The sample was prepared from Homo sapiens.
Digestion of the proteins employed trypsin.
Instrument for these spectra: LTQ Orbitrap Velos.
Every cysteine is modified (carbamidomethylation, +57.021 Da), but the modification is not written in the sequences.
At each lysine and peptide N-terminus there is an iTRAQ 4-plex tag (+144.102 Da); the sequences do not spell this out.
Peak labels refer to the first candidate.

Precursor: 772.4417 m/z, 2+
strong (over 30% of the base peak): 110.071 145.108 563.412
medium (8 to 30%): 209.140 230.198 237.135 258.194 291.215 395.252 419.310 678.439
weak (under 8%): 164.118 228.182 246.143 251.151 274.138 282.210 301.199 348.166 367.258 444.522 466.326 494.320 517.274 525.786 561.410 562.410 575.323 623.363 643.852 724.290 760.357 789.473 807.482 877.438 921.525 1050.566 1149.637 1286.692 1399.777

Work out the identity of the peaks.
- y1 +K, 291.215
- y2 +K, 563.412
- y3 +D, 678.439
- y4 +E, 807.482
- y5 +N, 921.525
- y6 +E, 1050.566
- y6^2, 525.786
- y7 +V, 1149.637
- y7^2, 575.323
- y8 +H, 1286.692
- y8^2, 643.852
- b1 +L, 258.194
- b2 +H, 395.252
- b3 +V, 494.320
- b4 +E, 623.363
- y4-18, 789.473
- y6-17^2, 517.274
- a1, 230.198
- a2, 367.258
- a3, 466.326
- internal-HV-28, 209.140
- internal-HV, 237.135
- imm H, 110.071
- whole tag, 145.108

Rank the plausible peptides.
LHVENEDKK
ID confidence: firm
Next best: -

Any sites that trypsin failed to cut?
After K8; 1 in total.

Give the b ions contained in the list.
b1, b2, b3 and b4.

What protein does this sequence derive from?
Coatomer subunit delta (ARCN1, P48444), residues 315 to 323.